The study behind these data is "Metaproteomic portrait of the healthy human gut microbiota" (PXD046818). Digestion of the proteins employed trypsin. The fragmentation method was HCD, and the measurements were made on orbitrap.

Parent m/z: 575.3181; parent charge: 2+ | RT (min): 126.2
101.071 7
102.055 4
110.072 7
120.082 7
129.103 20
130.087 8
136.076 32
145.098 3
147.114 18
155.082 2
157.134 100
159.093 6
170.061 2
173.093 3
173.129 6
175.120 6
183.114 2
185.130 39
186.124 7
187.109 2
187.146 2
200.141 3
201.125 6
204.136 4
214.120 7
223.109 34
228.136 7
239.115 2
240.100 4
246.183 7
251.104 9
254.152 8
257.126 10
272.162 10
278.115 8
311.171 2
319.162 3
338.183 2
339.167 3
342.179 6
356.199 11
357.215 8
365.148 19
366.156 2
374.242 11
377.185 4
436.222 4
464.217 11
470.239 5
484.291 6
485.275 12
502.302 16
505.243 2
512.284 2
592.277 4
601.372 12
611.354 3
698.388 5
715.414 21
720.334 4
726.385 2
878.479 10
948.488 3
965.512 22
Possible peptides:
  ALSYNVQQVK, probability 99%
Elemental formula: C51H84N14O16
Explained intensity: 84%
Backbone bonds with an ion: 8 of 9
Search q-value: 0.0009
Residues the ladder does not order: A1-L2
Fragment assignments: 101.071 Q immonium, 129.103 y_1-H2O, 130.087 y_1-NH3, 136.076 Y immonium, 147.114 y_1, 157.134 a_2, 173.129 int LS-CO, 183.114 int LS-H2O, 185.130 b_2, 186.124 int NV-CO, 200.141 int VQ-CO, 201.125 int LS, 214.120 int NV, 223.109 int SY-CO, 228.136 int VQ, 246.183 y_2, 251.104 int SY, 254.152 b_3-H2O, 257.126 int QQ, 272.162 b_3, 278.115 int YN, 342.179 int NVQ, 357.215 y_3-NH3, 365.148 int SYN, 374.242 y_3, 377.185 int YNV, 464.217 int SYNV, 470.239 int NVQQ, 484.291 y_4-H2O, 485.275 y_4-NH3, 502.302 y_4, 505.243 int YNVQ, 601.372 y_5, 698.388 y_6-NH3, 715.414 y_6, 878.479 y_7, 948.488 y_8-NH3, 965.512 y_8